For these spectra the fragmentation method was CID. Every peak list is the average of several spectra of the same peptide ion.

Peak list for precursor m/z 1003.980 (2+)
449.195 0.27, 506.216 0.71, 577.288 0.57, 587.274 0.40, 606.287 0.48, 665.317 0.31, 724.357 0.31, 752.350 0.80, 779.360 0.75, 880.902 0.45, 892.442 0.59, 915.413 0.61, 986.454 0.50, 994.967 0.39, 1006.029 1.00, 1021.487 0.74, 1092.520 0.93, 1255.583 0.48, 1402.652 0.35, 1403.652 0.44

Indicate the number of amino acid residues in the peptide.
It contains 17 residues.

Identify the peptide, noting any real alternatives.
FVSDGVFYAELNEM[+15.9949]LTR
Assignment confidence: confident
Close rivals: -

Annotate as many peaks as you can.
y5 665.317 | y6 779.360 | y7 892.442 | y8 1021.487 | y9 1092.520 | y10 1255.583 | y11 1402.652 | y15^2 880.902 | b4 449.195 | b5 506.216 | b7 752.350 | b8 915.413 | b9 986.454 | b6-H2O 587.274 | a7 724.357 | precursor-H2O^2 994.967 | y11 M+1 1403.652

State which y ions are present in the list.
y5, y6, y7, y8, y9, y10, y11 and y15.

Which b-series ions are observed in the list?
b4, b5, b7, b8 and b9.

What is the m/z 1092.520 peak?
Peak m/z 1092.520 -> y9: the last 9 residues (AELNEMLTR), charge 1+.